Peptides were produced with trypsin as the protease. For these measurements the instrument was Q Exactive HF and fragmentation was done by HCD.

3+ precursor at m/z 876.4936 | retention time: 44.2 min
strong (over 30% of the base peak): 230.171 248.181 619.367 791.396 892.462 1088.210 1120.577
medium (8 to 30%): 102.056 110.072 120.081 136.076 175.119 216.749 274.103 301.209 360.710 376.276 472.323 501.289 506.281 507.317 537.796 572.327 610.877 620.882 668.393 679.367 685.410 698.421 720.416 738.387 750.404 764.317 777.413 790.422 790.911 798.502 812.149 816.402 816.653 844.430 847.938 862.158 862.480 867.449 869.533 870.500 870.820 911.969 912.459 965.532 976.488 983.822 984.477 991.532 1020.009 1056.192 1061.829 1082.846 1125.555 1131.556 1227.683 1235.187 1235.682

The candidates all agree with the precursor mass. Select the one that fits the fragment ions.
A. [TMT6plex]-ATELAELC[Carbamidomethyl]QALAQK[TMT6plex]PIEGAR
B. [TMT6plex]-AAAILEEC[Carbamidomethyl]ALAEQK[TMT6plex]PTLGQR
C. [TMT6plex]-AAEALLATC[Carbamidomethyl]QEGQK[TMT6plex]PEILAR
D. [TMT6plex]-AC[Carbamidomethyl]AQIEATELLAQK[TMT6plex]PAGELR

C. b and y ions matched: 2 for A, 3 for B, 11 for C and 2 for D.

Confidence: confident, 99%
Peak annotations:
102.056,E immonium
175.119,y1
230.171,tag ion
301.209,b1
472.323,y4
501.289,b3
572.327,b4
620.882,y9^2
685.410,b5
698.421,y6
798.502,b6
869.533,b7
870.500,precursor-18^3
870.820,precursor-17^3
965.532,b14^2